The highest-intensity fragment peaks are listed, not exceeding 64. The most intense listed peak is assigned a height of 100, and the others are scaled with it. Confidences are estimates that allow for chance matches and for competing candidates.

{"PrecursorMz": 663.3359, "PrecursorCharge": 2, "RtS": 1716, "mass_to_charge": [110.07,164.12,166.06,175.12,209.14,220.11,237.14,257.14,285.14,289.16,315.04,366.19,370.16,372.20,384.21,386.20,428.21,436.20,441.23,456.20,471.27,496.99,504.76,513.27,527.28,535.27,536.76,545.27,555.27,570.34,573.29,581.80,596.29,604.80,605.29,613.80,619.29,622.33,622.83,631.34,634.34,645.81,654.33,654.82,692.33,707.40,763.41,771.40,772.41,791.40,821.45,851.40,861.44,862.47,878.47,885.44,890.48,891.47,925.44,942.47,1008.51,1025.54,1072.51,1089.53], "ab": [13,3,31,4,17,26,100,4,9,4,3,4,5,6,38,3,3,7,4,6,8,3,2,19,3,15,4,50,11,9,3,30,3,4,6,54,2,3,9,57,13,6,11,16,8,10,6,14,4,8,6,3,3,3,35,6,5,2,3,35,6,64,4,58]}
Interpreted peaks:
175.12 y1 +R
289.16 y2 +N
436.20 y3 +M(ox)
535.27 y4 +V
634.34 y5 +V
771.40 y6 +H
386.20 y6(2+)
885.44 y7 +N
942.47 y8 +G
1089.53 y9 +F
545.27 y9(2+)
613.80 y10(2+) +H
237.14 b2 +VH
384.21 b3 +F
441.23 b4 +G
555.27 b5 +N
692.33 b6 +H
791.40 b7 +V
890.48 b8 +V
372.20 y3-CH4SO
471.27 y4-CH4SO
570.34 y5-CH4SO
707.40 y6-CH4SO
821.45 y7-CH4SO
878.47 y8-CH4SO
925.44 y8-NH3
1025.54 y9-CH4SO
1072.51 y9-NH3
513.27 y9-CH4SO(2+)
536.76 y9-NH3(2+)
581.80 y10-CH4SO(2+)
605.29 y10-NH3(2+)
366.19 b3-H2O
209.14 a2
527.28 a5
862.47 a8
631.34 precursor-CH4SO(2+)
654.33 precursor-H2O(2+)
654.82 precursor-NH3(2+)
257.14 internal HF-CO
285.14 internal HF
456.20 internal HFGN
110.07 immonium H
Possible identities:
* VHFGNHVVM(ox)NR (99%)
Molecular formula: C57H88N20O15S; Mass error: +8.6 ppm; Share of listed intensity explained: 86%; Organism: Homo sapiens; Observed mass: 1324.657 Da; Order taken from the database: none

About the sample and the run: The sample was taken from Homo sapiens. Protein cleavage by trypsin. Fragmentation | HCD.